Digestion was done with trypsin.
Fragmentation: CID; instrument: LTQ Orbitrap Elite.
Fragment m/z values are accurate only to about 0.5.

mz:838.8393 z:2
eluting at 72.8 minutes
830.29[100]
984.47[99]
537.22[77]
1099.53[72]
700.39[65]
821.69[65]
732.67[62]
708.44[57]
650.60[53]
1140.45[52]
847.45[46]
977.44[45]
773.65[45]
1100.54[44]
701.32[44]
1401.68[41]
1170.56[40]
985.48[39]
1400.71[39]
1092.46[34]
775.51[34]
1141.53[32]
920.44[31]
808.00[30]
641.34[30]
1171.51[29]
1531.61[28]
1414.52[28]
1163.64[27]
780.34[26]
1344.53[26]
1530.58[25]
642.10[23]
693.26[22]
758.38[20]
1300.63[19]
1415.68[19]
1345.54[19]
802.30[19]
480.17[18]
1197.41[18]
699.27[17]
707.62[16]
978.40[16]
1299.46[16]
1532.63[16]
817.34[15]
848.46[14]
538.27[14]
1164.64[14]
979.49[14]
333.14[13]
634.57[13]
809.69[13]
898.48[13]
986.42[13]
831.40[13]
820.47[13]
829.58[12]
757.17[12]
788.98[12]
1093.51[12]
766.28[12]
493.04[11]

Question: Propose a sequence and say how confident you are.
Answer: MMDEADHFYGFGEK
Estimated confidence: near certain, 99%

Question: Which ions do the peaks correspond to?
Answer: 333.14 = y3, 480.17 = y4 or b8-H2O++, 493.04 = y8++, 537.22 = y5, 538.27 = y5 isotope, 650.60 = y11++, 693.26 = b6, 700.39 = y6, 773.65 = y13++, 802.30 = a7, 847.45 = y7, 848.46 = y7 isotope, 977.44 = b8, 978.40 = b8 isotope, 984.47 = y8, 985.48 = y8 isotope, 1099.53 = y9, 1100.54 = y9 isotope, 1140.45 = b9, 1141.53 = b9 isotope, 1170.56 = y10, 1171.51 = y10 isotope, 1197.41 = b10, 1299.46 = y11, 1344.53 = b11, 1345.54 = b11 isotope, 1401.68 = b12, 1414.52 = y12, 1415.68 = y12 isotope, 1530.58 = b13, 1531.61 = b13 isotope

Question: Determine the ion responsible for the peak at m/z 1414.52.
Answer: The peak at m/z 1414.52 comes from y12, that is, the last 12 residues (DEADHFYGFGEK), charge 1+.